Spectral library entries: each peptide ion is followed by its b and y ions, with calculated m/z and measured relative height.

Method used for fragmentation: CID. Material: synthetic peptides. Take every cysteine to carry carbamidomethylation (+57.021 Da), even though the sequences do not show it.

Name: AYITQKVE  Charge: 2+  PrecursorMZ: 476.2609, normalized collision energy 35
148.06 16 y1
235.11 68 b2
247.13 8 y2
348.19 38 b3
353.20 5 b6(2+)
359.21 21 y6(2+)
375.22 14 y3
402.73 27 b7(2+)
440.74 11 y7(2+)
449.24 21 b4
503.28 22 y4
577.30 10 b5
604.33 98 y5
705.39 13 b6
717.41 100 y6
804.46 69 b7

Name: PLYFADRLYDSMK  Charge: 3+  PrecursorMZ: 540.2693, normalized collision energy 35
183.10 7 y3(2+)
211.14 5 b2
365.19 9 y3
374.21 2 b3
432.22 1 b7(2+)
456.73 4 y7(2+)
480.21 1 y4
488.77 1 b8(2+)
514.25 4 y8(2+)
521.28 3 b4
549.77 2 y9(2+)
623.30 14 y10(2+)
627.81 7 b10(2+)
643.28 1 y5
671.33 3 b11(2+)
704.83 100 y11(2+)
707.34 2 b6
736.85 1 b12(2+)
761.37 24 y12(2+)

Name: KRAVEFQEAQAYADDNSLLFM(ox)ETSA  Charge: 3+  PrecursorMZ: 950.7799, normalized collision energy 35
278.13 2 y3
356.24 1 b3
407.18 3 y4
430.24 2 b7(2+)
455.31 4 b4
494.76 9 b8(2+)
530.28 15 b9(2+)
554.21 9 y5
584.35 7 b5
594.31 40 b10(2+)
629.83 26 b11(2+)
701.28 20 y6
711.36 76 b12(2+)
731.42 7 b6
746.88 44 b13(2+)
804.39 30 b14(2+)
814.37 19 y7
859.48 16 b7
861.91 8 b15(2+)
918.93 12 b16(2+)
927.45 10 y8
962.45 5 b17(2+)
988.52 4 b8
1014.48 5 y9
1018.99 49 b18(2+)
1059.56 7 b9
1075.53 100 b19(2+)
1128.52 6 y10
1149.06 74 b20(2+)
1187.62 3 b10
1222.58 36 b21(2+)
1243.55 5 y11
1258.65 1 b11
1287.10 42 b22(2+)
1337.63 32 b23(2+)
1358.58 10 y12
1421.72 1 b12
1429.62 23 y13
1592.68 11 y14
1663.72 7 y15
1791.77 2 y16
1862.81 2 y17

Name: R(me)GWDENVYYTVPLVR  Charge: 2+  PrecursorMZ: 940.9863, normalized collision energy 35
414.22 3 b3
424.26 3 y7(2+)
484.32 15 y4
529.25 66 b4
583.39 5 y5
599.27 1 b9(2+)
649.79 2 b10(2+)
658.29 9 b5
684.44 5 y6
772.34 4 b6
847.50 9 y7
855.93 2 y14(2+)
871.41 11 b7
1010.57 13 y8
1034.47 7 b8
1109.64 7 y9
1197.53 4 b9
1223.68 21 y10
1298.58 6 b10
1352.72 100 y11
1397.65 27 b11
1467.75 4 y12
1607.79 2 b13
1653.83 4 y13
1706.85 13 b14
1710.85 6 y14

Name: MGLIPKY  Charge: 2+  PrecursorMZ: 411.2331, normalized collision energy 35
182.08 15 y1
189.07 31 b2
302.15 100 b3
310.18 10 y2
317.20 3 y5(2+)
320.70 3 b6(2+)
345.71 4 y6(2+)
407.23 10 y3
512.29 2 b5
520.31 68 y4
633.40 42 y5
640.39 12 b6
690.42 91 y6

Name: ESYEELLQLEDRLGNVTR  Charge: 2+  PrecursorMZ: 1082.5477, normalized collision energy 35
546.30 8 y5
659.38 50 y6
707.39 8 y12(2+)
751.31 8 b6
763.94 12 y13(2+)
815.48 100 y7
828.46 42 y14(2+)
864.40 12 b7
930.51 17 y8
974.51 4 y16(2+)
992.46 8 b8
1018.03 8 y17(2+)
1059.55 8 y9
1105.54 8 b9
1234.58 4 b10
1349.61 8 b11
1505.71 4 b12

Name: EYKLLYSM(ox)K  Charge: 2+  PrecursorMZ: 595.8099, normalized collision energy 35
272.63 1 y4(2+)
293.11 72 b2
294.15 6 y2
324.19 1 b5(2+)
381.18 2 y3
385.71 1 y6(2+)
405.72 77 b6(2+)
421.21 1 b3
449.24 9 b7(2+)
449.76 82 y7(2+)
522.76 6 b8(2+)
531.29 75 y8(2+)
534.29 4 b4
544.24 7 y4
647.38 1 b5
657.33 2 y5
770.41 3 y6
898.51 100 y7
1044.51 15 b8
1061.57 1 y8

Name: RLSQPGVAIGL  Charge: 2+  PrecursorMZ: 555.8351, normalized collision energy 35
189.12 7 y2
302.21 11 y3
357.22 2 b3
369.72 2 b7(2+)
373.24 21 y4
405.24 30 b8(2+)
461.78 100 b9(2+)
472.31 2 y5
485.28 30 b4
490.29 53 b10(2+)
529.33 1 y6
626.39 28 y7
639.36 1 b6
738.43 38 b7
754.45 2 y8
809.46 35 b8
922.55 18 b9
979.57 4 b10

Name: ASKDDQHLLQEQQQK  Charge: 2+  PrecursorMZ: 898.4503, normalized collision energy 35
275.17 2 y2
402.20 19 b4
403.23 3 y3
517.23 55 b5
531.29 19 y4
640.34 2 y10(2+)
645.28 17 b6
660.33 43 y5
697.85 10 y11(2+)
755.37 22 y12(2+)
761.37 10 b13(2+)
782.34 48 b7
788.39 66 y6
819.42 14 y13(2+)
825.40 29 b14(2+)
862.93 12 y14(2+)
901.47 7 y7
1008.51 100 b9
1014.56 67 y8
1136.57 43 b10
1151.62 53 y9
1265.61 41 b11
1279.68 36 y10
1393.67 19 b12
1394.70 40 y11
1509.73 7 y12
1521.73 21 b13

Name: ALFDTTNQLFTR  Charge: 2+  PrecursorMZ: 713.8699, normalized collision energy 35
276.17 23 y2
332.20 7 b3
423.24 63 y3
447.22 10 b4
490.76 2 y8(2+)
536.32 43 y4
548.27 17 b5
621.81 100 y10(2+)
649.32 10 b6
664.38 16 y5
678.35 6 y11(2+)
763.36 6 b7
778.42 36 y6
879.47 38 y7
891.42 17 b8
980.52 31 y8
1004.50 40 b9
1095.54 37 y9
1151.57 26 b10
1242.61 15 y10
1252.62 9 b11